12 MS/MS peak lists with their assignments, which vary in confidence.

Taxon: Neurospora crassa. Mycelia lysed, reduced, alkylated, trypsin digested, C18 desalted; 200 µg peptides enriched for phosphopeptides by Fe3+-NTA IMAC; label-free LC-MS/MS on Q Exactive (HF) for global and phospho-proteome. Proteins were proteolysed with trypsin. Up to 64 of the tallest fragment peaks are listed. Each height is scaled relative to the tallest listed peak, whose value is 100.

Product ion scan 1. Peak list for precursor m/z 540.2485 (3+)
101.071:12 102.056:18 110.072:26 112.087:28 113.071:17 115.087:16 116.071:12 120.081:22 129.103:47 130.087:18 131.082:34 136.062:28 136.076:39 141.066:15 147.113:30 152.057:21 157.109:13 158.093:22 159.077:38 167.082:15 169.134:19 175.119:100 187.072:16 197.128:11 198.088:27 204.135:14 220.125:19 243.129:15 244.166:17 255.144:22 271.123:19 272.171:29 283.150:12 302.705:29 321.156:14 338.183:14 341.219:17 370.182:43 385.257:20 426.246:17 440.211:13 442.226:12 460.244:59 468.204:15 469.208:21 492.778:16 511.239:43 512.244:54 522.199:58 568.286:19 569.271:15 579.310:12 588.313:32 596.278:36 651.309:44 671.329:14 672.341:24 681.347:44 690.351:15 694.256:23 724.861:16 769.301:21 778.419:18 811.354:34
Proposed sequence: ASGEYSRSS(ph)VELPR picked at isotope +1 (60%); else ASGEYSRS(ph)SVELPR picked at isotope +1 (20%); else ASGEYS(ph)RSSVELPR picked at isotope +1 (10%)
Species: Neurospora crassa
Marked peaks, assuming the first:
y1	175.119
y2	272.171
y3	385.257
y8(2+)	512.244
b2	159.077
y1-18	157.109
y1-17	158.093
y2-17	255.144
y10-98(2+)	588.313
y12-98(2+)	681.347
y13-98(2+)	724.861
b2-18	141.066
b3-18	198.088
a2	131.082
imm(E)	102.056
imm(R-17)	112.087
imm(Y)	136.076

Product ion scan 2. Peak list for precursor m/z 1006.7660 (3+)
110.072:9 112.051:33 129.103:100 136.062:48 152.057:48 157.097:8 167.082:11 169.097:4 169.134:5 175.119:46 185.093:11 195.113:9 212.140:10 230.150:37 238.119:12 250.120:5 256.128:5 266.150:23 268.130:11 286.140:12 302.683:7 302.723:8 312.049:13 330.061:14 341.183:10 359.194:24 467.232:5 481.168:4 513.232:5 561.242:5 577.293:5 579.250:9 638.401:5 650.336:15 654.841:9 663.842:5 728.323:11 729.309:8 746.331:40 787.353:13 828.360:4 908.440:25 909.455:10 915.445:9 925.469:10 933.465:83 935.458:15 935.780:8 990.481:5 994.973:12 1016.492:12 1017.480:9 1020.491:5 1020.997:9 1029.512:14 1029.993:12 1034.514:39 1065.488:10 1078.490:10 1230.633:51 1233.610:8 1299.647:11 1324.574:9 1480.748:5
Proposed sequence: TKEGNTDPSSTS(ph)HPTS(ph)PVTPTSASSLDR picked at isotope +1 (35%); else TKEGNTDPS(ph)STSHPTS(ph)PVTPTSASSLDR picked at isotope +1 (15%); else TKEGNTDPSSTSHPT(ph)S(ph)PVTPTSASSLDR picked at isotope +1 (10%); else TKEGNTDPSS(ph)TSHPTS(ph)PVTPTSASSLDR picked at isotope +1 (10%)
Marked peaks, assuming the first:
y1	175.119
y5	577.293
y9	933.465
y9(2+)	467.232
y10	1034.514
y12	1230.633
b2	230.150
b3	359.194
b7	746.331
y9-18	915.445
y10-18	1016.492
y10-17	1017.480
y13-98	1299.647
y13-98(2+)	650.336
b2-18	212.140
b3-18	341.183
b5-17	513.232
b7-18	728.323
b7-17	729.309
b13-98	1324.574
internal PS-28	157.097
internal PS-18	167.082
internal PS	185.093
internal PTS-18	268.130
internal PTS	286.140
imm(H)	110.072

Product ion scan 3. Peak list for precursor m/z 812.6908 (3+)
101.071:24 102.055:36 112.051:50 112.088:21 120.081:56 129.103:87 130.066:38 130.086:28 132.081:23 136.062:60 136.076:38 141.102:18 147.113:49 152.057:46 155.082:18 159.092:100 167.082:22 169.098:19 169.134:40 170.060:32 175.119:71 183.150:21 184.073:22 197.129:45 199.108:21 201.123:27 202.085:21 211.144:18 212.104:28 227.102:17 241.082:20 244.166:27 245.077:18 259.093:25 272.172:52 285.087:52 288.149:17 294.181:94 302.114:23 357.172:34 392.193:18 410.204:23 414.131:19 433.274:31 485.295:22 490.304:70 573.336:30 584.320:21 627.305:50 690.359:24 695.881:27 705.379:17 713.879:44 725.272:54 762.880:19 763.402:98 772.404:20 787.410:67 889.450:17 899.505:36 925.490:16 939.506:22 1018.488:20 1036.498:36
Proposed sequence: WDEEEEESSAPNS(ph)PVLAPGRR picked at isotope +1 (85%)
Elemental formula: C99H152N29O41P; Backbone bonds with an ion: 4 of 20; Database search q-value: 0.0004; Species: Neurospora crassa
Marked peaks:
y1	175.119
y4	485.295
y8(2+)	433.274
b2	302.114
y11-98(2+)	573.336
y14-98(2+)	695.881
y17-98(2+)	889.450
y19-98(2+)	1018.488
imm(E)	102.055
imm(R-17)	112.088
imm(W)	159.092

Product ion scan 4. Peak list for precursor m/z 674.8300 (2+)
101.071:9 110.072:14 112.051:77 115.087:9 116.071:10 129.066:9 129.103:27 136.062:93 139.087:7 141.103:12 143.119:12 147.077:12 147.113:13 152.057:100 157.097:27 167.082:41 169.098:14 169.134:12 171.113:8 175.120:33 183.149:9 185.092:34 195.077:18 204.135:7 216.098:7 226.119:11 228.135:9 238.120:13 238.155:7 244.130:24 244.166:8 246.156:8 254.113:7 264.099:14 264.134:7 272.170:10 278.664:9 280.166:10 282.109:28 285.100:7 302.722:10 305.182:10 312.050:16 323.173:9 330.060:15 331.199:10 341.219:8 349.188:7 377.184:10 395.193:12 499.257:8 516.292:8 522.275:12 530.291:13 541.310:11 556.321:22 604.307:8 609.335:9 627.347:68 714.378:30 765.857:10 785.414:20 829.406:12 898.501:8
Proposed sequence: VS(ph)PSLASPPQTGK (90%); else VSPS(ph)LASPPQTGK (5%)
Elemental formula: C55H94N15O22P; Backbone bonds with an ion: 8 of 12; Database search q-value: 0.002; Species: Neurospora crassa
Marked peaks, assuming the first:
y1	147.113
y2	204.135
y3	305.182
y5	530.291
y6	627.347
y7	714.378
y8	785.414
y9	898.501
y1-18	129.103
y6-18	609.335
b2-98	169.098
imm(Q)	101.071

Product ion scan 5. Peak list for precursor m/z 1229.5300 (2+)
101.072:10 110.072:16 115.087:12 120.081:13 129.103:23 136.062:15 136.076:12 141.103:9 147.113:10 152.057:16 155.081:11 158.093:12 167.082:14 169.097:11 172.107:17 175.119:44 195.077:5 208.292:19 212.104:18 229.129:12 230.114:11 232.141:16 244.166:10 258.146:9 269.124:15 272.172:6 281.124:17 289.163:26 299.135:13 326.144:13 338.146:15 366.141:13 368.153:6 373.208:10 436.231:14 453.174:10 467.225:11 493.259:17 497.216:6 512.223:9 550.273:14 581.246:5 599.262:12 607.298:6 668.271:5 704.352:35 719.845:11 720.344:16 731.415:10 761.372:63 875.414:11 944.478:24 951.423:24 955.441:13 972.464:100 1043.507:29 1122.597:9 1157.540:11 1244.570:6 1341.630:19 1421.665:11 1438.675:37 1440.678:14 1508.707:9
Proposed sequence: GFGGPGGSSFS(ph)PPSNAPNGPGGGFGGR picked at isotope +2 (45%); else GFGGPGGS(ph)SFSPPSNAPNGPGGGFGGR picked at isotope +2 (30%); else GFGGPGGSS(ph)FSPPSNAPNGPGGGFGGR picked at isotope +2 (20%)
Species: Neurospora crassa
Marked peaks, assuming the first:
y1	175.119
y2	232.141
y3	289.163
y4	436.231
y5	493.259
y6	550.273
y7	607.298
y8	704.352
y9	761.372
y10	875.414
y11	972.464
y12	1043.507
y13	1157.540
y14	1244.570
y15	1341.630
y16	1438.675
y16(2+)	719.845
y1-17	158.093
y11-17	955.441
y16-17	1421.665
b7-18	512.223
b8-18	599.262
internal AP-28	141.103
internal GP	155.081
internal AP	169.097
internal PN	212.104
internal PNG	269.124
internal PSN-18	281.124
internal PSN	299.135
internal NGPG	326.144
internal PPSNA	467.225
imm(F)	120.081
y16(2+)+i	720.344

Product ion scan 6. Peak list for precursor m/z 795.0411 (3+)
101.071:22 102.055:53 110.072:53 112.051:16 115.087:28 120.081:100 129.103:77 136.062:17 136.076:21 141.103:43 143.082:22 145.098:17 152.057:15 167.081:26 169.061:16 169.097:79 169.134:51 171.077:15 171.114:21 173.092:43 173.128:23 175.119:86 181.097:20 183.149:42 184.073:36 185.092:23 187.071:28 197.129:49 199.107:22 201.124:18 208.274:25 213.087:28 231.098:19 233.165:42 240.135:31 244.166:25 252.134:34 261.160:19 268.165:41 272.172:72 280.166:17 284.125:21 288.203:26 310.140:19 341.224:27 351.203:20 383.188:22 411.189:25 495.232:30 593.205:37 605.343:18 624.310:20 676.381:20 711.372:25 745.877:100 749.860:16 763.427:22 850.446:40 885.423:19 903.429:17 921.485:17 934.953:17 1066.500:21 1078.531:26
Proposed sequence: IFGGSTDNLSIS(ph)STASSASVMIR picked at isotope +2 (35%); else IFGGSTDNLSISS(ph)TASSASVMIR picked at isotope +2 (25%); else IFGGSTDNLS(ph)ISSTASSASVMIR picked at isotope +2 (15%); else IFGGSTDNLSISST(ph)ASSASVMIR picked at isotope +2 (10%)
Marked peaks, assuming the first:
y1	175.119
y2	288.203
y5	605.343
y6	676.381
y8	850.446
y9	921.485
b2	261.160
a2	233.165
imm(F)	120.081

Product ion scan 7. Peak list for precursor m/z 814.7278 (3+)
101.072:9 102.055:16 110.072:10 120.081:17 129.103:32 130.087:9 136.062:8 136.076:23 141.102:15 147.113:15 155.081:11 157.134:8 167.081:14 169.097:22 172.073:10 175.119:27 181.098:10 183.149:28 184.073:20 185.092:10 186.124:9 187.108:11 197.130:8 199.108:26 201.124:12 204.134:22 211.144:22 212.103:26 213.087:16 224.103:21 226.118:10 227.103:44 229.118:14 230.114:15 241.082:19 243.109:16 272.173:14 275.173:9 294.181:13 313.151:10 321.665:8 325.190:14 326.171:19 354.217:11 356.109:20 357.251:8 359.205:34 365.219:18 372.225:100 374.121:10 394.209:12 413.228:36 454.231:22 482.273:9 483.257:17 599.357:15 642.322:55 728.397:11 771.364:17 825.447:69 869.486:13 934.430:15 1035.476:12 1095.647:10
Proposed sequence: NGAPNIS(ph)PTLVEEDVPEVQPAGK picked at isotope +1 (75%); else NGAPNISPT(ph)LVEEDVPEVQPAGK picked at isotope +1 (10%)
Species: Neurospora crassa
Marked peaks, assuming the first:
y1	147.113
y2	204.134
y3	275.173
y4	372.225
y6	599.357
y7	728.397
y8	825.447
y8(2+)	413.228
b2	172.073
b3	243.109
y1-18	129.103
y1-17	130.087
y2-18	186.124
y2-17	187.108
y4-18	354.217
y5-17	483.257
internal GAP	226.118
internal PNI	325.190
internal VPE	326.171
internal EED-18	356.109
internal EED	374.121
internal PEVQ	454.231
imm(Q)	101.072
imm(E)	102.055

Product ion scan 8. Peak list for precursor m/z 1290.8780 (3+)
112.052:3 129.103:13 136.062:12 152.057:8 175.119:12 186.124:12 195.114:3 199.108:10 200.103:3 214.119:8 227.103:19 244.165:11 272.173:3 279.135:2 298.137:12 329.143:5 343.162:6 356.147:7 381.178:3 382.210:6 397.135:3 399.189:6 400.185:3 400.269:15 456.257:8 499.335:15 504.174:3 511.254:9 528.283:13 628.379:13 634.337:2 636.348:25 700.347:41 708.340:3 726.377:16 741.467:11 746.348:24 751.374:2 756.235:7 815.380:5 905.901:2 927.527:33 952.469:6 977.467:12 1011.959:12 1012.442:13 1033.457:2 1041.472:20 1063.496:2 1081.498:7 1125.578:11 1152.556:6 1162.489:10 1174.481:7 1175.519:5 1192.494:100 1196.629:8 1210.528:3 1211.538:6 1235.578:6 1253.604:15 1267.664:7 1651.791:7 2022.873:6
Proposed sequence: KAAQEPTPEEATPEATPDS(ph)DEDDAAT(ph)DGEIEVRPK picked at isotope +1 (75%); else KAAQEPTPEEATPEAT(ph)PDSDEDDAAT(ph)DGEIEVRPK picked at isotope +1 (15%)
Species: Neurospora crassa
Marked peaks, assuming the first:
y2	244.165
y3	400.269
y4	499.335
y5	628.379
y6	741.467
y8	927.527
b5	528.283
b7	726.377
b9	952.469
b10	1081.498
b11	1152.556
b12	1253.604
b16	1651.791
y1-18	129.103
y10-98	1125.578
y11-98	1196.629
y12-98	1267.664
y12-98(2+)	634.337
b4-17	382.210
b5-17	511.254
b10-18	1063.496
b12-18	1235.578
internal PEE	356.147
internal EATP	399.189
internal AAQE	400.185

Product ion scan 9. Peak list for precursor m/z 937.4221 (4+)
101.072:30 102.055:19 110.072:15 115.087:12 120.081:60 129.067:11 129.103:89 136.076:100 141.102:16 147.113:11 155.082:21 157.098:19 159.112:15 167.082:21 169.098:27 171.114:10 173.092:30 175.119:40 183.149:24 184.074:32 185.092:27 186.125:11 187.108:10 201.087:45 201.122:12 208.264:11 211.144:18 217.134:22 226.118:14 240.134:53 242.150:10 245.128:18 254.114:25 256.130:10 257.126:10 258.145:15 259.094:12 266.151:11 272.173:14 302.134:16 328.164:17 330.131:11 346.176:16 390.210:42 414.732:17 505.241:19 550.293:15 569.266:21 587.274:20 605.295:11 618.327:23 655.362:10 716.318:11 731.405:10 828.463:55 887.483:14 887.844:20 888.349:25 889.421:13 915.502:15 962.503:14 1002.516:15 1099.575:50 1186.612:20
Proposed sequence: ATSPFTPTS(ph)PFSYGGYSPSSPAAGYSPSSPLLDSAGR picked at isotope +2 (35%); else ATSPFTPTSPFSYGGYS(ph)PSSPAAGYSPSSPLLDSAGR picked at isotope +2 (15%); else ATSPFTPTSPFSYGGYSPSS(ph)PAAGYSPSSPLLDSAGR picked at isotope +2 (10%); else ATSPFTPTSPFS(ph)YGGYSPSSPAAGYSPSSPLLDSAGR picked at isotope +2 (5%)
Marked peaks, assuming the first:
y1	175.119
y4	390.210
y5	505.241
y6	618.327
y7	731.405
y8	828.463
y8(2+)	414.732
y9	915.502
y10	1002.516
y11	1099.575
y11(2+)	550.293
y12	1186.612
b2	173.092
b6	605.295
b2-18	155.082
b6-18	587.274
internal PAA	240.134
internal SPA	256.130
internal PFT-18	328.164
internal PFT	346.176
imm(F)	120.081
imm(Y)	136.076

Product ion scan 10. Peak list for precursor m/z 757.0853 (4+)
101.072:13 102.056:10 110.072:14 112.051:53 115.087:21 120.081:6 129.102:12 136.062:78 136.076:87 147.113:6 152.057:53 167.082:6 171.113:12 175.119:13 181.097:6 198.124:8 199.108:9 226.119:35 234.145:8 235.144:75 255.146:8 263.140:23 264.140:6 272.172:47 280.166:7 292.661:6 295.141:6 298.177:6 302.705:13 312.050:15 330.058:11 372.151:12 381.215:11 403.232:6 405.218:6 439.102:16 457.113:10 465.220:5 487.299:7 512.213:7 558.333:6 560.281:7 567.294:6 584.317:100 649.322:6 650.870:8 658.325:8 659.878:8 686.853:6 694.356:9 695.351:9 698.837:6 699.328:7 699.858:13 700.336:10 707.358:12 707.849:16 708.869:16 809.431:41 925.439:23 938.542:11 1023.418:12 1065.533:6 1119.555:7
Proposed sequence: unknown

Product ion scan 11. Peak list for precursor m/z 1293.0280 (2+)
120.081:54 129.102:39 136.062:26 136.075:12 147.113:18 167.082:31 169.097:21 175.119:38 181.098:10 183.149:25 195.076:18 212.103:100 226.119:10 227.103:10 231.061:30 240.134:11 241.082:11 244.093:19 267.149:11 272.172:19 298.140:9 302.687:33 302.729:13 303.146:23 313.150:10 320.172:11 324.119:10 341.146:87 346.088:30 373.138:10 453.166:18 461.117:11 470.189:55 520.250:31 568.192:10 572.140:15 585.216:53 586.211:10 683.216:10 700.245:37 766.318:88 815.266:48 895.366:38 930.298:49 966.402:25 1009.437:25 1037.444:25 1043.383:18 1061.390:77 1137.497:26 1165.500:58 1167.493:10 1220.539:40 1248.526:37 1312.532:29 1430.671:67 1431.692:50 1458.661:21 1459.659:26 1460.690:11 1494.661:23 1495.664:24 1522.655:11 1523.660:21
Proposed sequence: YRAEMDEAAQM(ox)PLPNEEDDDDL picked at isotope +2 (90%)
Elemental formula: C105H159N27O45S2; Backbone bonds with an ion: 9 of 21; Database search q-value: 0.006; Species: Neurospora crassa
Marked peaks:
y9	1061.390
b2	320.172
b4	520.250
b6	766.318
b7	895.366
b8	966.402
b9	1037.444
b10	1165.500
b11	1312.532
b13	1522.655
y9-18	1043.383
b2-17	303.146
b11-64	1248.526
b13-64	1458.661
a9	1009.437
a10	1137.497
internal PNE	341.146
internal DDD	346.088
internal NEE	373.138
internal DDDD	461.117
internal PNEE	470.189
internal PNEED	585.216
internal PNEEDD	700.245
imm(Y)	136.075
b13-64+i	1459.659
b13+i	1523.660

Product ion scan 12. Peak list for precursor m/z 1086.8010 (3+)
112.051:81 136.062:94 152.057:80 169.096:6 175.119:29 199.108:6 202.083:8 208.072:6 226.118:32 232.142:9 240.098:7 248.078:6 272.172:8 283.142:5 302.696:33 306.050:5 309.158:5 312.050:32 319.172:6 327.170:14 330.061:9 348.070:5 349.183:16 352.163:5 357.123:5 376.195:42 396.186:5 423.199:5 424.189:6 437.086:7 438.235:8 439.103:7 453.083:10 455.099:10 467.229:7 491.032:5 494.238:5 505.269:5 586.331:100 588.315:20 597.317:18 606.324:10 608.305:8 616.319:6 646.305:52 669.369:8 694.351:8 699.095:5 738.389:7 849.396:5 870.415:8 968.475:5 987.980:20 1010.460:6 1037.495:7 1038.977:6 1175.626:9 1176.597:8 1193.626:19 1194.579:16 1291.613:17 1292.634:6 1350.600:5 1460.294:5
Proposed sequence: SNTNGS(ph)SNGAAPANGTPQTSAPPSGVST(ph)PIGSGR picked at isotope +2 (20%); else SNT(ph)NGSSNGAAPANGTPQTSAPPSGVST(ph)PIGSGR picked at isotope +2 (20%); else SNTNGSS(ph)NGAAPANGTPQTSAPPSGVST(ph)PIGSGR picked at isotope +2 (15%); else S(ph)NTNGSSNGAAPANGTPQTSAPPSGVST(ph)PIGSGR picked at isotope +2 (10%)
Marked peaks, assuming the first:
y1	175.119
y2	232.142
y3	319.172
y4	376.195
y6	586.331
y10	1010.460
y13	1291.613
y13(2+)	646.305
b2	202.083
y7-98	669.369
y13-98	1193.626
y13-98(2+)	597.317
internal PAN	283.142
internal PPSGV	438.235